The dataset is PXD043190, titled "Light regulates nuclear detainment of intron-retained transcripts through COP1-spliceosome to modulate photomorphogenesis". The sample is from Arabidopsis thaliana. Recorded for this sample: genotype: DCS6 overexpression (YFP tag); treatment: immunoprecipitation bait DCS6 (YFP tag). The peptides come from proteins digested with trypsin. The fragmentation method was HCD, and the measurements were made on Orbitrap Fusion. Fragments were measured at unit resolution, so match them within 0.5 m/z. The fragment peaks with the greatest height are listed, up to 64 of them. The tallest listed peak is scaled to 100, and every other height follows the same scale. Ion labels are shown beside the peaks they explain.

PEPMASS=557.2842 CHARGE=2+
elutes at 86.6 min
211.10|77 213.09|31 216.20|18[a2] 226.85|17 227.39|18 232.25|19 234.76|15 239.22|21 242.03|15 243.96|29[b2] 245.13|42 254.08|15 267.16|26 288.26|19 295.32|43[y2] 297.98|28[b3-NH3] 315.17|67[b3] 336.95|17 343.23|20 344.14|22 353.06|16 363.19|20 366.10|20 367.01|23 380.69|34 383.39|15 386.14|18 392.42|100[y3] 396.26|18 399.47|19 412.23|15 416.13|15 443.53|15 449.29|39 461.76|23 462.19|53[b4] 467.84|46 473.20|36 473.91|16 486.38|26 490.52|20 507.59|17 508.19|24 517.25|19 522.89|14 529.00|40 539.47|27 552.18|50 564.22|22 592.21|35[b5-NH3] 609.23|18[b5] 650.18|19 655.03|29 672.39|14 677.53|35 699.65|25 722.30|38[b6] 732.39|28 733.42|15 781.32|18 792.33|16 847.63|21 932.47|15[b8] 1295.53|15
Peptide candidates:
- NEAFFIPLY (0.99)
Calculated monoisotopic mass: 1112.5542 Da
Explained intensity: 26%
Bonds covered: 7 of 8
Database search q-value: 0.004
Measured neutral mass: 1112.554 Da
Specificity: one end was not made by the enzyme